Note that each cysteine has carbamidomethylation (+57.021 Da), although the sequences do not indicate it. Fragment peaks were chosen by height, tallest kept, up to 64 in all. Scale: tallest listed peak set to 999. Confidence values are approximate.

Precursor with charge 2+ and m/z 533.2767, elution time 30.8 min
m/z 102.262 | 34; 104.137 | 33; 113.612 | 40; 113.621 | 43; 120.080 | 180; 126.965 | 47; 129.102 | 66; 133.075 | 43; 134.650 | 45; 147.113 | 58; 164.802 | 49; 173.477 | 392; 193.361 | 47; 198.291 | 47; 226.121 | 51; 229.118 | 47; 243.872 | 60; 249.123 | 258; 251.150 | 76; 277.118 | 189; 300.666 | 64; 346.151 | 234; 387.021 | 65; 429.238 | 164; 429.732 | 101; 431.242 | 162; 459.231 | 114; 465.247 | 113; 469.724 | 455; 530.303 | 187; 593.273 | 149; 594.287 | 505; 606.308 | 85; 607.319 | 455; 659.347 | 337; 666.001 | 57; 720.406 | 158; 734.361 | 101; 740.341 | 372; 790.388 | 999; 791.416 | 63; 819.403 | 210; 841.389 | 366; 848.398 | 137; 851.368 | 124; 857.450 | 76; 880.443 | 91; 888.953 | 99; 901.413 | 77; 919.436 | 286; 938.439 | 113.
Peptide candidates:
* (pyro)-QPHIFQNAK (secure, 99%)
Modified residues: cyclisation to pyroglutamate on the N-terminus
Monoisotopic mass: 1064.5403 Da
Precursor mass error: -1.4 ppm
Bond coverage: 7 of 8
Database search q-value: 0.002
Measured neutral mass: 1064.539 Da
Fragment ions:
- 120.080: F immonium
- 129.102: y1-H2O
- 147.113: y1
- 346.151: b3
- 429.238: y7^2
- 431.242: a4
- 459.231: b4
- 606.308: b5
- 607.319: y5
- 720.406: y6
- 734.361: b6
- 848.398: b7
- 857.450: y7
- 919.436: b8

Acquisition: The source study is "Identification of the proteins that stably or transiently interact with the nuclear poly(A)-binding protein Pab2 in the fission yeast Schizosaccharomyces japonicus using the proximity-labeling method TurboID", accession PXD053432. The biological material was derived from Schizosaccharomyces japonicus. Conditions of this sample: material: vegetative cells; genotype: parental strain (untagged); treatment: no bait (parental control); extract: streptavidin enrichment of biotinylated proteins. Digestion of the proteins employed trypsin. MS2 spectra: HCD, acquired on Orbitrap Fusion.